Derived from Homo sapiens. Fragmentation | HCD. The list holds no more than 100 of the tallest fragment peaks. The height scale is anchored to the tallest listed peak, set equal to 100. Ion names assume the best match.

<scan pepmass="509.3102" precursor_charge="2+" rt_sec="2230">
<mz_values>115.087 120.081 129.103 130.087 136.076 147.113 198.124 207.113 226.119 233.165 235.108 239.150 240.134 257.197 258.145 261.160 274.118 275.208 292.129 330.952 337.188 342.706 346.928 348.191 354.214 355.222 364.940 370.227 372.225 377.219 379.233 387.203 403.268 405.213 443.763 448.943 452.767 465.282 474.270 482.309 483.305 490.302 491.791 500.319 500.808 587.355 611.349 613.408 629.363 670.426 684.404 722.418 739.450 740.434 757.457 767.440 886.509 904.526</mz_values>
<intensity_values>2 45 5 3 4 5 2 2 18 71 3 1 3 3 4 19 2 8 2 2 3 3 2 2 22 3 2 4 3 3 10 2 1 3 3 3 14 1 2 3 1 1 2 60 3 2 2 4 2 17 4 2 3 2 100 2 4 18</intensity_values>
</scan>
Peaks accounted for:
147.113: y1+ +K
275.208: y2+ +K
403.268: y3+ +Q
500.319: y4+ +P
613.408: y5+ +L
670.426: y6+ +G
757.457: y7+ +S
379.233: y7++
904.526: y8+ +F
452.767: y8++
261.160: b2+ +LF
348.191: b3+ +S
405.213: b4+ +G
129.103: y1-H2O+
130.087: y1-NH3+
257.197: y2-H2O+
482.309: y4-H2O+
739.450: y7-H2O+
740.434: y7-NH3+
370.227: y7-H2O++
886.509: y8-H2O+
443.763: y8-H2O++
387.203: b4-H2O+
233.165: a2+
377.219: a4+
198.124: internal PQ-CO
207.113: internal FS-CO
226.119: internal PQ
235.108: internal FS
240.134: internal SGL-H2O
258.145: internal SGL
274.118: internal FSG-H2O
292.129: internal FSG
354.214: internal PQK
120.081: Imm-F
Call: LFSGLPQKK
Estimated probability: 0.99
Organism: Homo sapiens; Neutral mass: 1016.606 Da; Stretches of unproven order: none